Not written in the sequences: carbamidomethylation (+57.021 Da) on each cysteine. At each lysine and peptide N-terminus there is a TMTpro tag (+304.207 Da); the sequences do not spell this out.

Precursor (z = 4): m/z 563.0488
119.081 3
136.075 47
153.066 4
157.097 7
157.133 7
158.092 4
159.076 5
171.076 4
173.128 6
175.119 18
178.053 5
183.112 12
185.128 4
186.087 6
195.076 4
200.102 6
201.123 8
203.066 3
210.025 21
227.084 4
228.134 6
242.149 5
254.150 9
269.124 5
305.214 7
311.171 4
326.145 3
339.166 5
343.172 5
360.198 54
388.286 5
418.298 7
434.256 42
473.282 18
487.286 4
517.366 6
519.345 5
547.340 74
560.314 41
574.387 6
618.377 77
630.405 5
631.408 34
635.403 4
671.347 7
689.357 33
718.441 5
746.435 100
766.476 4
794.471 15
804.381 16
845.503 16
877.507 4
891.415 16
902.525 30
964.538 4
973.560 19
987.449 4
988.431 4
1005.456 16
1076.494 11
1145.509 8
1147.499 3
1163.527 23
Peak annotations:
175.119  y1
360.198  y3
473.282  y4
560.314  y5
689.357  y6
804.381  y7
891.415  y8
1005.456  y9
1076.494  y10
1163.527  y11
434.256  b1
547.340  b2
618.377  b3
746.435  b4
845.503  b5
902.525  b6
973.560  b7
158.092  y1-NH3
343.172  y3-NH3
671.347  y6-H2O
987.449  y9-H2O
988.431  y9-NH3
1145.509  y11-H2O
519.345  a2
718.441  a4
157.097  VG internal
157.133  IA-CO internal
159.076  SA internal
173.128  IS-CO internal
183.112  IS-H2O internal
185.128  IA internal
186.087  AN internal
200.102  AQ internal
201.123  IS internal
203.066  SD internal
228.134  QV internal
242.149  GAI internal
305.214  tag ion
Shortlist:
#1 EIAQVGAISANSDESIGQR - 0.99
Modifications: only the fixed ones
Chemical formula: C87[13C]7H158N26[15N]2O35
Theoretical neutral mass: 2248.1620 Da
Mass error: +1.8 ppm
Bonds covered: 17 of 18
Measured neutral mass: 2248.166 Da

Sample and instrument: Digestion of the proteins employed trypsin. The spectra were recorded on Orbitrap Exploris 480. Where isotope peaks gave a fragment's charge, it was converted to its singly charged m/z.